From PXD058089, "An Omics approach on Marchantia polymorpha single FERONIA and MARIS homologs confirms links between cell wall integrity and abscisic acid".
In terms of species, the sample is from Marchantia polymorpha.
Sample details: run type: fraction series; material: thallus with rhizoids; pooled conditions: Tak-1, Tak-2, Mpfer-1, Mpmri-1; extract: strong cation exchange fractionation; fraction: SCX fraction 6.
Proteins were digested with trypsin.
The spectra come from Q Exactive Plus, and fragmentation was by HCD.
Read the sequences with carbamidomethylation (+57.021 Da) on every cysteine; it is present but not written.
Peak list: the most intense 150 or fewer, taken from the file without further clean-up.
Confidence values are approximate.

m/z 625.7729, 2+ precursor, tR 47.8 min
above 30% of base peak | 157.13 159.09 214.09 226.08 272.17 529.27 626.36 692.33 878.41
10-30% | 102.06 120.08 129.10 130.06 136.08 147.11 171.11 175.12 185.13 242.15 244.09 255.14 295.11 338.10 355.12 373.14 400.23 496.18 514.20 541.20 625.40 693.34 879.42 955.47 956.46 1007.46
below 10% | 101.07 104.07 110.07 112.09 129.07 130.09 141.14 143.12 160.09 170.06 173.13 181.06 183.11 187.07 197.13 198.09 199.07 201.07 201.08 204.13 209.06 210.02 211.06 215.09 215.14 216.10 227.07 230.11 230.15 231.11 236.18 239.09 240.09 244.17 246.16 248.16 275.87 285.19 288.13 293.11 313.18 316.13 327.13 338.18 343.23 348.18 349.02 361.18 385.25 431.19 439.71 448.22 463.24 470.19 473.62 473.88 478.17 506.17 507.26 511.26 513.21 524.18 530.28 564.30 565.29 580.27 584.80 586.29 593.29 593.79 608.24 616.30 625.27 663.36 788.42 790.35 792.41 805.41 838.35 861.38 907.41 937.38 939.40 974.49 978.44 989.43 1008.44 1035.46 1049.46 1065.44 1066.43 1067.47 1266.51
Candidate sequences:
1. ENEWYEQPR (99%)
Chemical formula: C55H75N15O19; Calculated monoisotopic mass: 1249.5364 Da; Error: -4.1 ppm; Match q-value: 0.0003; Observed mass: 1249.531 Da; Order taken from the database: E1-N2
Assignments: 101.07: Imm-Q, 102.06: a1, 112.09: Imm-R-NH3, 136.08: Imm-Y, 159.09: Imm-W, 160.09: Imm-W iso1, 175.12: y1, 216.10: a2, 226.08: b2-H2O, 227.07: b2-NH3, 244.09: b2, 255.14: y2-NH3, 272.17: y2, 288.13: int(EW-CO), 293.11: int(YE), 316.13: int(EW), 355.12: b3-H2O, 373.14: b3, 400.23: y3, 439.71: y6^2, 511.26: y4-H2O, 529.27: y4, 530.28: y4 iso1, 541.20: b4-H2O, 692.33: y5, 693.34: y5 iso1, 861.38: y6-NH3, 878.41: y6, 879.42: y6 iso1, 1007.46: y7